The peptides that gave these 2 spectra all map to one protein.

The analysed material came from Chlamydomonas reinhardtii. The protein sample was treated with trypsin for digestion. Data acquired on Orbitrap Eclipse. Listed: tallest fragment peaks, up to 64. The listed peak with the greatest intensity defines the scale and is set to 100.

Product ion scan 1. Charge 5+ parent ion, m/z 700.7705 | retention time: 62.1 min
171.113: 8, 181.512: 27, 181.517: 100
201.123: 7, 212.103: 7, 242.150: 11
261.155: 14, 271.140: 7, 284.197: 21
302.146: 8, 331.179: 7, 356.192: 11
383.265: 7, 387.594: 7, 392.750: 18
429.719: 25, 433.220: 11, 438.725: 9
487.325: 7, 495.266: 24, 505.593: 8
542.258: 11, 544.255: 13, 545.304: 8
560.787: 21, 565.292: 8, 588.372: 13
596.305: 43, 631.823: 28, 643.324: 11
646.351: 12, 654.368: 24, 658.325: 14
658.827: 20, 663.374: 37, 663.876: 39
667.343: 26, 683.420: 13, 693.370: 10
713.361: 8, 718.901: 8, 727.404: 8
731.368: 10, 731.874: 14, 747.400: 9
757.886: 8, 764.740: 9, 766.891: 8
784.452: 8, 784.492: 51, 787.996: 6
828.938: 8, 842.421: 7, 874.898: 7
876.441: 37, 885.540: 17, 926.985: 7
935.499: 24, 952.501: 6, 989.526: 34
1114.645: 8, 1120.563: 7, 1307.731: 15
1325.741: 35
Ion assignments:
261.155 → y2 +NK
487.325 → y4 +LL
588.372 → y5 +T
784.492 → y7 +PV
392.750 → y7(2+)
885.540 → y8 +T
1114.645 → y10 +TQ
1325.741 → y12 +PN
663.374 → y12(2+)
727.404 → y13(2+) +Q
545.304 → b5
646.351 → b6 +T
747.400 → b7 +T
876.441 → b8 +E
438.725 → b8(2+)
989.526 → b9 +L
495.266 → b9(2+)
1120.563 → b10 +M
560.787 → b10(2+)
596.305 → b11(2+) +A
631.823 → b12(2+) +A
667.343 → b13(2+) +A
731.368 → b15(2+) +AG
766.891 → b16(2+) +A
1307.731 → y12-18
654.368 → y12-18(2+)
429.719 → b8-18(2+)
658.827 → b13-17(2+)
757.886 → b16-18(2+)
171.113 → internal AV
201.123 → internal VT
212.103 → internal PN
242.150 → internal LQ
271.140 → internal AAAG
542.258 → internal PNTQT
663.876 → y12(2+) M+1
731.874 → b15(2+) M+1
Match: RSSTITTELMAAAAGAVGGGMLQPNTQTPVTLLNK
Certainty: near certain, 99%

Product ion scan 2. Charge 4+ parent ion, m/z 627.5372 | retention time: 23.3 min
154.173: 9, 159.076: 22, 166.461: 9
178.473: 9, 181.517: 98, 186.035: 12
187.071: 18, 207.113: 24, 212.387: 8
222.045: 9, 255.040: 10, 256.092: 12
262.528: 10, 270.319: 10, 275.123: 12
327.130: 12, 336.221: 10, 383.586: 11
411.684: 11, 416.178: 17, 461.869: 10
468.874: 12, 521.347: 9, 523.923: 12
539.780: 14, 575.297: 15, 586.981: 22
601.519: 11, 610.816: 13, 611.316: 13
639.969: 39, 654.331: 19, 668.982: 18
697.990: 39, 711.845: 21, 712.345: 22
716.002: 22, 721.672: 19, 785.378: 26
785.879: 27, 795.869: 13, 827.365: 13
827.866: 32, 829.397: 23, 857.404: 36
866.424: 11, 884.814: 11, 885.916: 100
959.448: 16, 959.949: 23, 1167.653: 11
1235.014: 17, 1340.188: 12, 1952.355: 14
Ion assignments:
539.780 → y9(2+)
575.297 → y10(2+) +A
610.816 → y11(2+) +A
654.331 → y12(2+) +S
711.845 → y13(2+) +D
785.378 → y14(2+) +F
523.923 → y14(3+)
857.404 → y16(2+) +GS
885.916 → y17(2+) +G
959.448 → y18(2+) +F
639.969 → y18(3+)
668.982 → y19(3+) +S
697.990 → y20(3+) +S
721.672 → y21(3+) +A
187.071 → b2 +GE
416.178 → b5 +SAA
256.092 → b3-18
327.130 → b4-18
159.076 → a2
275.123 → internal HH
611.316 → y11(2+) M+1
712.345 → y13(2+) M+1
785.879 → y14(2+) M+1
959.949 → y18(2+) M+1
Match: GESAASSFGGSFDSAATGDRHHLSR
Certainty: near certain, 99%

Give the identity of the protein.
Nephrocystin 3-like N-terminal domain-containing protein (CHLRE_12g512750v5, A0A2K3D2H6).